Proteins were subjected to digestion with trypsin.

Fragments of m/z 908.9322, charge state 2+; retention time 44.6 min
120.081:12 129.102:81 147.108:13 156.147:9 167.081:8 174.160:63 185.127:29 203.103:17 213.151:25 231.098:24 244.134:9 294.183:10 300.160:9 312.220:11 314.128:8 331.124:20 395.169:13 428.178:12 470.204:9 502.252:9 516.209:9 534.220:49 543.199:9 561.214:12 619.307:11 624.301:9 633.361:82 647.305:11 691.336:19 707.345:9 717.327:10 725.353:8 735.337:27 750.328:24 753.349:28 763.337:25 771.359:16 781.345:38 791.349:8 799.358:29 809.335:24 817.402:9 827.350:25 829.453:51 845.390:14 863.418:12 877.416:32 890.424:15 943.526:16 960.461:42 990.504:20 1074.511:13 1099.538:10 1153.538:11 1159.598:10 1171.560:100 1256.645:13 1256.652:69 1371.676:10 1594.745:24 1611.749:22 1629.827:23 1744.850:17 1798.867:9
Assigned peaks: 294.18 [y2+ +FK], 633.36 [y5+ +PEL], 943.53 [y8+ +NPV], 1159.60 [y10+ +SE], 1256.65 [y11+ +P], 1371.68 [y12+ +D], 231.10 [b2+ +TE], 561.21 [b5+ +TND], 129.10 [y1-H2O+], 428.18 [b4-H2O+], 543.20 [b5-H2O+], 203.10 [a2+], 331.12 [int(TND)], 624.30 [int(PSENPV)], 120.08 [imm(F)]
Possible identities:
1. TETNDPSENPVPELFK | 0.90
Calculated monoisotopic mass: 1815.8527 Da | Explained intensity: 28% | Precursor neutral mass: 1815.850 Da